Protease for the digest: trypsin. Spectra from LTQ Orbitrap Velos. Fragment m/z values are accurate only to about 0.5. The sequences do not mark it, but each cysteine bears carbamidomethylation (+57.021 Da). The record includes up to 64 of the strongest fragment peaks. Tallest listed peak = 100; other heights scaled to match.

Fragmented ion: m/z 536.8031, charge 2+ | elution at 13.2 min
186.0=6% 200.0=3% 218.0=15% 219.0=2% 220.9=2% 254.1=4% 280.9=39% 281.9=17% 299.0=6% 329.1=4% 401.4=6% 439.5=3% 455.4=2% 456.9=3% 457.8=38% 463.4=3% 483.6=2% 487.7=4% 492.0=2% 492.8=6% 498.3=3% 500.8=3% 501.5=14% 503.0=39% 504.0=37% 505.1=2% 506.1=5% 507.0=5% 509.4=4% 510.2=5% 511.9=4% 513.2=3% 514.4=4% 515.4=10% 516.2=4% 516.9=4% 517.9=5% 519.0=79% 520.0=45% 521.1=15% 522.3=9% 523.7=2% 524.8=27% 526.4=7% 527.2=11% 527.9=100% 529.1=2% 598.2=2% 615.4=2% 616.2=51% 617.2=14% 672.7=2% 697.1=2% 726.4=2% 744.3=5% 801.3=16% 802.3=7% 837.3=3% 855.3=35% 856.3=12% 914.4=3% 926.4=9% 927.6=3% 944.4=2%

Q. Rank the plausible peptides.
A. ASLGKPATEAK
How sure: 99%

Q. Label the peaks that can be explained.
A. 527.9 [prec-18^2] | 519.0 [y5] | 616.2 [y6] | 457.8 [y9^2] | 855.3 [b9] | 801.3 [y8] | 218.0 [y2] | 501.5 [y10^2] | 617.2 [y6 13C] | 856.3 [b9 13C] | 926.4 [b10] | 802.3 [y8 13C] | 744.3 [y7] | 254.1 [b3-18] | 927.6 [b10 13C] | 837.3 [b9-18] | 200.0 [y2-18] | 914.4 [y9] | 598.2 [y6-18]